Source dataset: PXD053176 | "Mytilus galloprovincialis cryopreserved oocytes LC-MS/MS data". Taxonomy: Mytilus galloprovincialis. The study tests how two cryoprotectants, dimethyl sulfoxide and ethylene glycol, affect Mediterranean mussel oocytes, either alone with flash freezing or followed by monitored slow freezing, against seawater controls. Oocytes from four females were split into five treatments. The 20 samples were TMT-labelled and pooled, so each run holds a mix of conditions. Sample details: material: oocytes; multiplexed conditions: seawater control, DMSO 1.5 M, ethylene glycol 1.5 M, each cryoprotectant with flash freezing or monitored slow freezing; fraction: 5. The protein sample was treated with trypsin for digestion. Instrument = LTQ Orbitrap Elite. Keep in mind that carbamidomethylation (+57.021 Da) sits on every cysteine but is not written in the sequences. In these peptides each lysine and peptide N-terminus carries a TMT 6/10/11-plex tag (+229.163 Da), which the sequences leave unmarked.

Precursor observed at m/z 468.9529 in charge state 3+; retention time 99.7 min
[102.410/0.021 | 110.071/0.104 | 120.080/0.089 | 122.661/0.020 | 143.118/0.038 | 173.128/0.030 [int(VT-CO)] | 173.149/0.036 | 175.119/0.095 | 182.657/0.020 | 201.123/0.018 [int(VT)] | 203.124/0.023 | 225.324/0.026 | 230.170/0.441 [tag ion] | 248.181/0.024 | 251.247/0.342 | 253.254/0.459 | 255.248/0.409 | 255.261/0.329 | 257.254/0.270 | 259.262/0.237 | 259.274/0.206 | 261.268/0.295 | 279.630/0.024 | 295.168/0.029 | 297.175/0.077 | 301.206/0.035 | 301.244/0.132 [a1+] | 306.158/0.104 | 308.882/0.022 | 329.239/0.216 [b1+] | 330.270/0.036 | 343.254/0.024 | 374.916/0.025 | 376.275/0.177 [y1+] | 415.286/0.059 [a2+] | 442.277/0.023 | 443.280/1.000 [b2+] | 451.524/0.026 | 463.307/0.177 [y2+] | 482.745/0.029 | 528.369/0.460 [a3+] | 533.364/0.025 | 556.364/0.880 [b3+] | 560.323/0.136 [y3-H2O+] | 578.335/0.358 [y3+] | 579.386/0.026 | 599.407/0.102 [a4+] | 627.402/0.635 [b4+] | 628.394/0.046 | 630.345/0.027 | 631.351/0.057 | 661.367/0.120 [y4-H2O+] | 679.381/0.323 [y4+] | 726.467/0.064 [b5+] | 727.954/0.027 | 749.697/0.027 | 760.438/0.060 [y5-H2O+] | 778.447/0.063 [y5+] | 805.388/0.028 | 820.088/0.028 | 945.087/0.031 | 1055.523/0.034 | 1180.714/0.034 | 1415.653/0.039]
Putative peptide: VNLAVTDSK (0.99)
Modifications: only the fixed ones
Precursor mass error: -1.5 ppm
Intensity explained: 58%
Cleavages seen: 8 of 8
From protein: p24 family protein delta-1 (MGAL_10B083704, A0A8B6EG22)
Location: 57-65
Measured neutral mass: 1403.837 Da
Order not shown by the fragments: none